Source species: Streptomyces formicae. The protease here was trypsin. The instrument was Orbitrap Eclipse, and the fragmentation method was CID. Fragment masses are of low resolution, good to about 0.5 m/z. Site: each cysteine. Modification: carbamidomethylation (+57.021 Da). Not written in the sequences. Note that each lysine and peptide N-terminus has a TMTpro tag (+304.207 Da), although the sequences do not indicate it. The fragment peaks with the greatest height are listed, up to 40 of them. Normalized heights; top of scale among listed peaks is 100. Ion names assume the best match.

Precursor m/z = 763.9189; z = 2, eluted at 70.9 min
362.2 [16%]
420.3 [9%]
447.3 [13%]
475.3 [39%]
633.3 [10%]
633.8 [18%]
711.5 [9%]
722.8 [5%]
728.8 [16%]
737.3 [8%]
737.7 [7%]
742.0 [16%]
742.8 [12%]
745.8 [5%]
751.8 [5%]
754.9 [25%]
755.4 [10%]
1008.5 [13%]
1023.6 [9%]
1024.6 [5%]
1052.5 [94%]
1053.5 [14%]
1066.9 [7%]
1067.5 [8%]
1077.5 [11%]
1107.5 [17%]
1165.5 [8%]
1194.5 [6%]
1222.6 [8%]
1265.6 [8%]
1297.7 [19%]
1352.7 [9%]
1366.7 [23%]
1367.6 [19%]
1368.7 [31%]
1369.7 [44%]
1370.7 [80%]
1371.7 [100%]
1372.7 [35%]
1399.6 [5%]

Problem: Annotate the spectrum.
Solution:
1052.5: y9
475.3: b2
754.9: prec-H2O 2+
362.2: b1
1053.5: y9 isotope
1008.5: b7
447.3: a2
1352.7: b10
1165.5: y10
1265.6: b9
1194.5: b8

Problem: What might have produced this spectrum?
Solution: GLPATTYWASR
How sure: 99%

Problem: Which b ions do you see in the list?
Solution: b1, b2, b7, b8, b9 and b10.

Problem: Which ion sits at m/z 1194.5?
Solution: The identity of the m/z 1194.5 peak is b8: the first 8 residues (GLPATTYW), charge 1+.

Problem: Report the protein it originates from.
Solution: ThiJ/PfpI family protein (KY5_0869, A0A291Q318), residues 169 to 179.